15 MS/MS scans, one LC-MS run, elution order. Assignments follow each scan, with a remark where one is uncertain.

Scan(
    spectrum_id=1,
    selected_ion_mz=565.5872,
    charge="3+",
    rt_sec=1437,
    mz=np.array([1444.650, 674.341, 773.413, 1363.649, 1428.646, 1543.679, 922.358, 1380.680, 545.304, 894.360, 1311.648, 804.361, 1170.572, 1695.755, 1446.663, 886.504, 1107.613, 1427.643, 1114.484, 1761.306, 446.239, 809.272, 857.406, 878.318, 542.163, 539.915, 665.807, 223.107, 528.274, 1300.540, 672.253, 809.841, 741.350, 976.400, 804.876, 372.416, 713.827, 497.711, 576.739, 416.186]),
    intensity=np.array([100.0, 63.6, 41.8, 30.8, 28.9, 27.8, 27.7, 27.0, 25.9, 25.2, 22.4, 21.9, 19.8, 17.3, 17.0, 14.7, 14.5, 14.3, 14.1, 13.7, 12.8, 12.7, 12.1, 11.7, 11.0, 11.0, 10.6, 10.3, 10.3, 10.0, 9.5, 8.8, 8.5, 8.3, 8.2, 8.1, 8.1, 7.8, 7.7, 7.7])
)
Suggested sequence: SYNC[Carbamidomethyl]HM[Oxidation]LVEVNQGK
Estimated confidence: secure
Fragment matches: 223.107 a2, 446.239 y4, 528.274 y5-NH3, 545.304 y5, 665.807 y11 2+, 674.341 y6, 713.827 y12-H2O 2+, 773.413 y7, 804.361 y13 2+, 809.272 b6, 886.504 y8, 894.360 a7, 922.358 b7, 1170.572 y10, 1427.643 y12-NH3, 1444.650 y12

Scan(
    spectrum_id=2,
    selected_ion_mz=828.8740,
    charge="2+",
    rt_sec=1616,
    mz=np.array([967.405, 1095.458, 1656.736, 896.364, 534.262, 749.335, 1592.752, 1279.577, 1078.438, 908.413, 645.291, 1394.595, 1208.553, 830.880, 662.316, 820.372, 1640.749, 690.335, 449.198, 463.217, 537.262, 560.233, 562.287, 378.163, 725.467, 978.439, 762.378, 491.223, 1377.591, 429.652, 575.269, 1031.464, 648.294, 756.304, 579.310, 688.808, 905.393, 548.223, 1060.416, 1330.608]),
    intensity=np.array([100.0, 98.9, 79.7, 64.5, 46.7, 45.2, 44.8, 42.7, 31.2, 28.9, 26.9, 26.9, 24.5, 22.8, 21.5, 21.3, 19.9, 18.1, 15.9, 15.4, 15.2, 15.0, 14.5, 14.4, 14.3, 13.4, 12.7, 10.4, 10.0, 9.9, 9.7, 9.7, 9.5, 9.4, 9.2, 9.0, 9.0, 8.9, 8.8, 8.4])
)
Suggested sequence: YVDALQAM[Oxidation]SQSDNAK
Estimated confidence: secure
Fragment matches: 378.163 b3, 449.198 b4, 534.262 y5, 562.287 b5, 645.291 y6-NH3, 662.316 y6, 688.808 y13-H2O 2+, 690.335 b6, 749.335 y7, 820.372 precursor-NH3 2+, 896.364 y8, 908.413 b8, 967.405 y9, 978.439 b9-NH3, 1031.464 y10-CH4SO, 1078.438 y10-NH3, 1095.458 y10, 1208.553 y11, 1279.577 y12, 1330.608 y13-CH4SO, 1377.591 y13-NH3, 1394.595 y13, 1656.736 precursor

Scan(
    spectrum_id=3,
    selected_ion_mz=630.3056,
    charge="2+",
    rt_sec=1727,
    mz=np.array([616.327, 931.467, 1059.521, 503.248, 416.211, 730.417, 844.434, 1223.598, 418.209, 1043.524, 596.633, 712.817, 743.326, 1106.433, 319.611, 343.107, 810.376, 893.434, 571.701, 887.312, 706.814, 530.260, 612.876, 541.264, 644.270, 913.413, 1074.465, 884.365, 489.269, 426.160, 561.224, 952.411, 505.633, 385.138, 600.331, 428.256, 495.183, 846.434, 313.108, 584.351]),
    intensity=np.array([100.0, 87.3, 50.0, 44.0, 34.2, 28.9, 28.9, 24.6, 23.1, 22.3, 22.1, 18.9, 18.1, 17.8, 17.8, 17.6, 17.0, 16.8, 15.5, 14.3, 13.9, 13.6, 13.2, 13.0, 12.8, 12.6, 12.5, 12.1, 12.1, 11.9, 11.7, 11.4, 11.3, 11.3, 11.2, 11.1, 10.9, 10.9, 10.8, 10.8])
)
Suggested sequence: EAQSDILSPDGK
Estimated confidence: secure
Fragment matches: 416.211 y4, 503.248 y5, 530.260 y10 2+, 616.327 y6, 844.434 y8, 931.467 y9, 1059.521 y10

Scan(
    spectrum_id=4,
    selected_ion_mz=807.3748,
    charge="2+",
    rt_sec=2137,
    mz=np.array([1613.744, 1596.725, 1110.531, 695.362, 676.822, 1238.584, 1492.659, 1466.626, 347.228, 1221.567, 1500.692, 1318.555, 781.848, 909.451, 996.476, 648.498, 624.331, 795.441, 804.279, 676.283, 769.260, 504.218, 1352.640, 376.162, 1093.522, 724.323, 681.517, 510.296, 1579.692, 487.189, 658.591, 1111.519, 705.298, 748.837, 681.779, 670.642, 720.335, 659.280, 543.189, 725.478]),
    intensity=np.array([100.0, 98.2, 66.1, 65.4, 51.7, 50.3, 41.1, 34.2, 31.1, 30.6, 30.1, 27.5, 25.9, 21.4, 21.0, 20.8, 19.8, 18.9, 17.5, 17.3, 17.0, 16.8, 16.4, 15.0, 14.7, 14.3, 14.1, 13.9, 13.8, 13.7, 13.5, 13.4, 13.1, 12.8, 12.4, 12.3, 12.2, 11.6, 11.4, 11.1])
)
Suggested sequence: NFNQNSDVANYTVK
Estimated confidence: secure
Fragment matches: 347.228 y3, 376.162 b3, 487.189 b4-NH3, 504.218 b4, 510.296 y4, 624.331 y5, 676.822 y12 2+, 695.362 y6, 705.298 b6, 909.451 y8, 1093.522 y10-NH3, 1110.531 y10, 1221.567 y11-NH3, 1238.584 y11, 1352.640 y12, 1613.744 precursor

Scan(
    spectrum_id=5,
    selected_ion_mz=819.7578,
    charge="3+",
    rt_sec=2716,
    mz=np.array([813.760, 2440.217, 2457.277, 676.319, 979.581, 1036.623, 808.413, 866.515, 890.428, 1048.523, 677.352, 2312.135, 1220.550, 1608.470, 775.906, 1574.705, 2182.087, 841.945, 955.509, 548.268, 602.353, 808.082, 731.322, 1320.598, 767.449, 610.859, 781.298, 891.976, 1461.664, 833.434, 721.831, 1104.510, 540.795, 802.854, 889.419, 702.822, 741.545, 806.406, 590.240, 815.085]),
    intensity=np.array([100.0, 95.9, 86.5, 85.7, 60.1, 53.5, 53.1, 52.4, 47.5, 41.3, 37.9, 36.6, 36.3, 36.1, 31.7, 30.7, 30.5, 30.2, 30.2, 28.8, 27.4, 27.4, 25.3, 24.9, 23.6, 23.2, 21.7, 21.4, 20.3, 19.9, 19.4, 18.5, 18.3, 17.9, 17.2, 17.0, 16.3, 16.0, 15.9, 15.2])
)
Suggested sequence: LRQGALAGVLGTTDNTNVQGESQK
Estimated confidence: probable
Fragment matches: 548.268 y5, 610.859 b13-H2O 2+, 676.319 y6, 702.822 y13-NH3 2+, 731.322 y14-NH3 2+, 767.449 b8, 775.906 b16-H2O 2+, 813.760 precursor-H2O 3+, 833.434 b17-NH3 2+, 841.945 b17 2+, 866.515 b9, 955.509 b19 2+, 1036.623 b11, 1048.523 b21 2+, 1104.510 y10, 1320.598 y12, 1461.664 y14-NH3, 1574.705 y15-NH3

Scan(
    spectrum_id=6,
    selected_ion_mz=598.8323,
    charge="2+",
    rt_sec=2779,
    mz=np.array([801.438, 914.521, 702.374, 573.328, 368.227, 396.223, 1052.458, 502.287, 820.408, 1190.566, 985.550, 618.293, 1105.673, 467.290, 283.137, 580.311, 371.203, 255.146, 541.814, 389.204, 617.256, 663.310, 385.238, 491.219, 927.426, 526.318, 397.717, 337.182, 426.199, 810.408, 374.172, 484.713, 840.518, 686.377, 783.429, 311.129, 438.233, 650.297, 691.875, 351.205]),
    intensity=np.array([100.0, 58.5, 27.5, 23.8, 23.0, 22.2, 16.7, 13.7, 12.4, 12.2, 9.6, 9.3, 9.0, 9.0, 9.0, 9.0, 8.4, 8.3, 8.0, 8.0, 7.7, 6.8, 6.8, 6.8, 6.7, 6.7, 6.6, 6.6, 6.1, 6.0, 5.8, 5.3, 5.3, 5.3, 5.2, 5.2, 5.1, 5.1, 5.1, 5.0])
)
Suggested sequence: GGPAIVEALQNK
Estimated confidence: secure
Fragment matches: 283.137 b4, 368.227 a5, 371.203 y3-H2O, 389.204 y3, 396.223 b5, 502.287 y4, 541.814 y10 2+, 573.328 y5, 702.374 y6, 783.429 y7-H2O, 801.438 y7, 914.521 y8, 985.550 y9

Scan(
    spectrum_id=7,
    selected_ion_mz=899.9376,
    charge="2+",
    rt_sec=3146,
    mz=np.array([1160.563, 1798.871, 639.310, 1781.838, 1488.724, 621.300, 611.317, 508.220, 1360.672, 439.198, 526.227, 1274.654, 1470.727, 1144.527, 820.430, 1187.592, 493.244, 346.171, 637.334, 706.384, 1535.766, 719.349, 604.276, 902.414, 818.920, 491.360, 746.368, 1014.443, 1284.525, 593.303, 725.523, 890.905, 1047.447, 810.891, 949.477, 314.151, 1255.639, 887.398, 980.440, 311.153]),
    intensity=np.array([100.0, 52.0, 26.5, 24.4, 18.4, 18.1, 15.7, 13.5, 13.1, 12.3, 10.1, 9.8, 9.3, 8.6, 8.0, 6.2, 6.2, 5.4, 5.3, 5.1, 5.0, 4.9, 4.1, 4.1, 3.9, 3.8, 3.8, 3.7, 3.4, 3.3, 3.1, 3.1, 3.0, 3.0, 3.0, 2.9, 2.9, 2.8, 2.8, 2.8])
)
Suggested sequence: YFQSLPNENNQAFVK
Estimated confidence: secure
Fragment matches: 439.198 b3, 508.220 b4-H2O, 526.227 b4, 611.317 a5, 621.300 b5-H2O, 637.334 y11 2+, 639.310 b5, 706.384 y6, 719.349 b6-NH3, 820.430 y7, 949.477 y8, 1160.563 y10, 1255.639 y11-H2O, 1360.672 y12, 1470.727 y13-H2O, 1488.724 y13, 1798.871 precursor

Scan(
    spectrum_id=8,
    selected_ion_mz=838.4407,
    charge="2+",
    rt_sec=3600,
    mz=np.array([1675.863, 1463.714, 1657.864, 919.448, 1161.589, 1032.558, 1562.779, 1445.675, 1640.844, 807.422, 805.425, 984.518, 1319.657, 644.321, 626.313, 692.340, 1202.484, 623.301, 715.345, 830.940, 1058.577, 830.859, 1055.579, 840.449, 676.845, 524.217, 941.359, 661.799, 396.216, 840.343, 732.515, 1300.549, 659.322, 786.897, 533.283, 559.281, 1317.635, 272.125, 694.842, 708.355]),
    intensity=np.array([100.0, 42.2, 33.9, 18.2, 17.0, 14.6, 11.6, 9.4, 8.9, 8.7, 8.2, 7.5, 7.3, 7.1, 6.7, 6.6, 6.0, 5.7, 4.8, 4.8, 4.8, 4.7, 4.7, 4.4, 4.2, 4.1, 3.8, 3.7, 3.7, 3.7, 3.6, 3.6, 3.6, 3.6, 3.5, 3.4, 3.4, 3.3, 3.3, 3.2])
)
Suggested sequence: LVGSGTEINISDELTK
Estimated confidence: probable
Fragment matches: 626.313 b7-H2O, 644.321 b7, 692.340 y6, 694.842 y13-H2O 2+, 805.425 y7, 1032.558 y9, 1161.589 y10, 1319.657 y12, 1463.714 y14, 1562.779 y15, 1675.863 precursor

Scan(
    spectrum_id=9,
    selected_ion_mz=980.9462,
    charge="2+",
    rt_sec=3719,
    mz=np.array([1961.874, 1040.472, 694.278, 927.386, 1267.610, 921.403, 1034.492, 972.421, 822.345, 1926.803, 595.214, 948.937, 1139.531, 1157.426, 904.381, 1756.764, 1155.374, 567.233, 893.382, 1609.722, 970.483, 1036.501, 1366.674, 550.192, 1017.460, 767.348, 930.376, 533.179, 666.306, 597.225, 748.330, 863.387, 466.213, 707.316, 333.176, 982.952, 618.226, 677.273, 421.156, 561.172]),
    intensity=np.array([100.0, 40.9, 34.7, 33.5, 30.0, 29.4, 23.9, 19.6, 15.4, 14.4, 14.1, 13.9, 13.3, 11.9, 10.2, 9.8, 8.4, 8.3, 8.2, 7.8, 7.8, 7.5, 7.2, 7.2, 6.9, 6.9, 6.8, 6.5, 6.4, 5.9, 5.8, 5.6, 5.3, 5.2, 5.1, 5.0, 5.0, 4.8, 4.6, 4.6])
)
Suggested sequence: GFM[Oxidation]NEVQVIC[Carbamidomethyl]TVM[Oxidation]SADK
Estimated confidence: secure
Fragment matches: 333.176 y3, 567.233 y5, 595.214 b5, 666.306 y6, 677.273 b6-NH3, 694.278 b6, 767.348 y7, 822.345 b7, 863.387 y8-CH4SO, 904.381 b8-NH3, 921.403 b8, 927.386 y8, 948.937 precursor-CH4SO 2+, 972.421 precursor-NH3 2+, 1017.460 b9-NH3, 1034.492 b9, 1040.472 y9, 1139.531 y10, 1267.610 y11, 1366.674 y12, 1609.722 y14, 1756.764 y15

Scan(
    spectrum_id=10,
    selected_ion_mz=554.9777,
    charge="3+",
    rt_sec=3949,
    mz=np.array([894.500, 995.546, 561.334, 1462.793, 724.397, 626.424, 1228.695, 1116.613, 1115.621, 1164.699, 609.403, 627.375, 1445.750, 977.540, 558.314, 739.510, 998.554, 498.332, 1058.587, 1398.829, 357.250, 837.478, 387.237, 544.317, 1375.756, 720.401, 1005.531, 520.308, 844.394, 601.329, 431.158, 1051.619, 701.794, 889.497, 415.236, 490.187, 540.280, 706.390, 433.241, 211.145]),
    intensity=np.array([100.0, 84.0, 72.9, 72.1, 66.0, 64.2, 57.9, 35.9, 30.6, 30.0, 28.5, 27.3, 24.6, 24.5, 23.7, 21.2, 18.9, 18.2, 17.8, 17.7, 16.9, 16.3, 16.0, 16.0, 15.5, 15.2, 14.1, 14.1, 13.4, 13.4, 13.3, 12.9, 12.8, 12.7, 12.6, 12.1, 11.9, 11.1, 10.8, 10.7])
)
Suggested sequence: TVSFIGGM[Oxidation]DIPLIRK
Estimated confidence: secure
Fragment matches: 558.314 y10 2+, 609.403 y5-NH3, 626.424 y5, 739.510 y6, 1051.619 y10-CH4SO, 1058.587 y9, 1115.621 y10, 1164.699 y11-CH4SO, 1228.695 y11, 1375.756 y12, 1445.750 y13-NH3, 1462.793 y13

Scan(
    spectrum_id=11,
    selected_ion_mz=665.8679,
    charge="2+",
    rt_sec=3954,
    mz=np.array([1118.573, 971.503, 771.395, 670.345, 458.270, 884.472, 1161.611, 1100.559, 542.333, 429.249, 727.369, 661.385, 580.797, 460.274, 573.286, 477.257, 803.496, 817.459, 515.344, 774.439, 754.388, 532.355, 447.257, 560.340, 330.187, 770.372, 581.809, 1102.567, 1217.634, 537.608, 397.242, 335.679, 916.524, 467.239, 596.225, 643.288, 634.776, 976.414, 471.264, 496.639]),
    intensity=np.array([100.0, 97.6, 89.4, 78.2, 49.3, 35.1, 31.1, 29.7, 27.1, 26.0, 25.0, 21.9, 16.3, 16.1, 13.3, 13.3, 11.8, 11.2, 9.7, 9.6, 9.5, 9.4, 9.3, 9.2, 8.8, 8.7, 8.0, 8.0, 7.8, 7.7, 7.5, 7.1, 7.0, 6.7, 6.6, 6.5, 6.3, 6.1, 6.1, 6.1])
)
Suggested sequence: IFVSLIHEMNK
Estimated confidence: favoured
Other contenders: IVFSLIHEMNK (outside chance)
The order of two neighbouring residues is in doubt.
Fragment matches (best match): 429.249 b4-H2O, 447.257 b4, 542.333 b5-H2O, 560.340 b5, 771.395 y6, 884.472 y7, 971.503 y8, 1217.634 y10

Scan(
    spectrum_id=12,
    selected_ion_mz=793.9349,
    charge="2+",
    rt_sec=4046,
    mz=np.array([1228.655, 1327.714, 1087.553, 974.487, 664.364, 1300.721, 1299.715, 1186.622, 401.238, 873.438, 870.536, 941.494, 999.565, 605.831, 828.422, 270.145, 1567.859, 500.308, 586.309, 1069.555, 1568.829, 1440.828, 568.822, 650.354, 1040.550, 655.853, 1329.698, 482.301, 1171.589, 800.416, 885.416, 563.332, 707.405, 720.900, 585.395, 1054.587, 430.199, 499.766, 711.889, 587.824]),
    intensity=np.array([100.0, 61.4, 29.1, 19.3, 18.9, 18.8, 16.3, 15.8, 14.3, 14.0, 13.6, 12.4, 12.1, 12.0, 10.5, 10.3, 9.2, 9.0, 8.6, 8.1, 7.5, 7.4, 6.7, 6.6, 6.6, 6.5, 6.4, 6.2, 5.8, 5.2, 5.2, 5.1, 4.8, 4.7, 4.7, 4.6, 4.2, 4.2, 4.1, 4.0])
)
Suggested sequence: SSILVITREDGGVIGA
Estimated confidence: secure
Fragment matches: 270.145 b3-H2O, 401.238 b4, 482.301 b5-H2O, 500.308 b5, 586.309 b11 2+, 605.831 b12-H2O 2+, 650.354 y13 2+, 655.853 b13-NH3 2+, 664.364 b13 2+, 711.889 b14-H2O 2+, 720.900 b14 2+, 870.536 b8, 873.438 y9, 974.487 y10, 999.565 b9, 1069.555 y11-H2O, 1087.553 y11, 1186.622 y12, 1228.655 b12, 1299.715 y13, 1300.721 y13 M+1, 1327.714 b13, 1440.828 b14

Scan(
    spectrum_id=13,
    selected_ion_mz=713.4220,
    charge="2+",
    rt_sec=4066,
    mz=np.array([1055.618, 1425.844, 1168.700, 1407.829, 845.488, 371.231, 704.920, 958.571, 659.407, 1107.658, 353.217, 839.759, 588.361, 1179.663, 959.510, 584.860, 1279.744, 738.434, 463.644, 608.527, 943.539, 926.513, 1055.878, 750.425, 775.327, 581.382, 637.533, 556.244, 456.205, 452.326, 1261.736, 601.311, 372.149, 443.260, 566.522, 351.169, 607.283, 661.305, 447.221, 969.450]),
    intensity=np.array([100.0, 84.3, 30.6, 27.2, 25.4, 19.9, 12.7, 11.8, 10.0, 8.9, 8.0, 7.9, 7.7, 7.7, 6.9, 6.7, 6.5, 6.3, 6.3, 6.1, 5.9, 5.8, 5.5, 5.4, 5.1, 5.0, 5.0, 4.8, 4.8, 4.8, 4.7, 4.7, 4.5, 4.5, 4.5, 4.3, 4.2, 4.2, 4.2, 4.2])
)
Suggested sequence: EKLPLWAGVLATK
Estimated confidence: secure
Fragment matches: 353.217 b3-H2O, 371.231 b3, 452.326 internal KLPL, 584.860 y11 2+, 588.361 y6, 659.407 y7, 704.920 precursor-NH3 2+, 750.425 b6-NH3, 845.488 y8, 958.571 y9, 1055.618 y10, 1107.658 b10, 1168.700 y11, 1261.736 b12-H2O, 1279.744 b12, 1425.844 precursor

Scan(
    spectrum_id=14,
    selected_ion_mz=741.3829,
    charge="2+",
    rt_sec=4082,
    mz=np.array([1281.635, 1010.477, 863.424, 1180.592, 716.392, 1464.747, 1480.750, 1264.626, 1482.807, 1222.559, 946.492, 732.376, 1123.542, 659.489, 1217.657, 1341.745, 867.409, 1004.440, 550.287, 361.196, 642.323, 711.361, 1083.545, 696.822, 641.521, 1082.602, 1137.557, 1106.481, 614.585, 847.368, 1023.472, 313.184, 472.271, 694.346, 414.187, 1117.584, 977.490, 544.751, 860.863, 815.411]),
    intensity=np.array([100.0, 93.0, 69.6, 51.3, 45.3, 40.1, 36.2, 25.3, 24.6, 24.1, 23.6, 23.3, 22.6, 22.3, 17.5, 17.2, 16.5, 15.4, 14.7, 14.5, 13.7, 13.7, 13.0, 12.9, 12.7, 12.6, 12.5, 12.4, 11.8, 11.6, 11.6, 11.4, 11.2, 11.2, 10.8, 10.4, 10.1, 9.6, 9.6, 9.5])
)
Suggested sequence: SLTGLFM[Oxidation]NDQVLK
Estimated confidence: secure
Fragment matches: 472.271 b5, 716.392 y6, 732.376 precursor-H2O 2+, 863.424 y7, 946.492 y8-CH4SO, 1010.477 y8, 1106.481 b10-NH3, 1180.592 y10, 1222.559 b11, 1264.626 y11-NH3, 1281.635 y11

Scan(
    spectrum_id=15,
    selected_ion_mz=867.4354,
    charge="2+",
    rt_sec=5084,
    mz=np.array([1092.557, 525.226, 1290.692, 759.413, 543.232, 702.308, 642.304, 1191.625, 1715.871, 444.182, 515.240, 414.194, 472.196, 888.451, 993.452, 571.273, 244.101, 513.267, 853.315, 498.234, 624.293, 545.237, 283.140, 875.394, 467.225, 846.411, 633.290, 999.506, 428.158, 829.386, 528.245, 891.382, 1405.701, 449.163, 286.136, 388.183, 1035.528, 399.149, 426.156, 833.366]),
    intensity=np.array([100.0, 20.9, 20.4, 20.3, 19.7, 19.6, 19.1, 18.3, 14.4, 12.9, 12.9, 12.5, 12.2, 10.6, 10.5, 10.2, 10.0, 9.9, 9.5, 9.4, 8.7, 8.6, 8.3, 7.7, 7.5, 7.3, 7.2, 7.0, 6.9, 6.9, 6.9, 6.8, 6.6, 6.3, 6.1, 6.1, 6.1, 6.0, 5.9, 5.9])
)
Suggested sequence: EAGADVVGFEDLAEAIK
Estimated confidence: probable
Fragment matches: 286.136 internal ADV, 426.156 b5-H2O, 449.163 internal GFED, 515.240 a6, 525.226 b6-H2O, 543.232 b6, 624.293 b7-H2O, 642.304 b7, 759.413 y7, 846.411 b9, 888.451 y8, 1035.528 y9, 1092.557 y10, 1191.625 y11, 1290.692 y12, 1405.701 y13

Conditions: Digestion: trypsin. Tandem mass spectra were obtained on timsTOF Pro.